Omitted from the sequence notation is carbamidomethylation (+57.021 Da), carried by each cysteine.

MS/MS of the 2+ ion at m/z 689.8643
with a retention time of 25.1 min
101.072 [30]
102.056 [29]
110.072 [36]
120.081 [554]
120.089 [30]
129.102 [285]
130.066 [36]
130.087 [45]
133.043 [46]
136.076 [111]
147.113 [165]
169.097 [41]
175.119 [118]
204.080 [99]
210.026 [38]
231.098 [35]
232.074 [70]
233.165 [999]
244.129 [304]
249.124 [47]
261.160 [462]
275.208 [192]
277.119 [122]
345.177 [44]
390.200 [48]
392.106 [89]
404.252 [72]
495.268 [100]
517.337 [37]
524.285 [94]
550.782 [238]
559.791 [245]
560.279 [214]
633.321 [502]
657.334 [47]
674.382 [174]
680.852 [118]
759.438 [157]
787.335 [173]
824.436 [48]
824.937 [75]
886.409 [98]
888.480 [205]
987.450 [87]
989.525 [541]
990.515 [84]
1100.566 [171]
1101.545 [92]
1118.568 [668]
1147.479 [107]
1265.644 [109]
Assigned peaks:
101.072 → imm(Q)
102.056 → imm(E)
120.081 → imm(F)
129.102 → y1-H2O+
130.087 → y1-NH3+
147.113 → y1+
231.098 → int. ET
233.165 → a2+
249.124 → int. FE-CO
261.160 → b2+
275.208 → y2+
277.119 → int. FE
390.200 → b3+
404.252 → y3+
495.268 → y8++
517.337 → y4+
550.782 → y9-H2O++
559.791 → y9++
633.321 → y10++
680.852 → precursor-H2O++
759.438 → y6+
888.480 → y7+
989.525 → y8+
1100.566 → y9-H2O+
1101.545 → y9-NH3+
1118.568 → y9+
1265.644 → y10+
Interpretation: LFETENQLEKK
Assignment confidence: 99%
Modifications: none
Formula: C61H99N15O21
Mass error: +0.0 ppm
Matched intensity: 73%
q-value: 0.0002
Protein: Uncharacterized protein (BN1205_092960, B6K9X9)
Residues: 294-304
Organism: Toxoplasma gondii
Precursor neutral mass: 1377.714 Da
Order not shown by the fragments: N6-Q7

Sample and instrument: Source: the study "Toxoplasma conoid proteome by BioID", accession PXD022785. Organism: Toxoplasma gondii RH. Conditions of this sample: strain: RH Δku80 TATi; material: tachyzoites; treatment: biotin; dose: 150 µM; time: 24 h; medium: ED1 medium in human foreskin fibroblasts; extract: streptavidin pulldown. The sample was digested using trypsin. MS used: Q Exactive.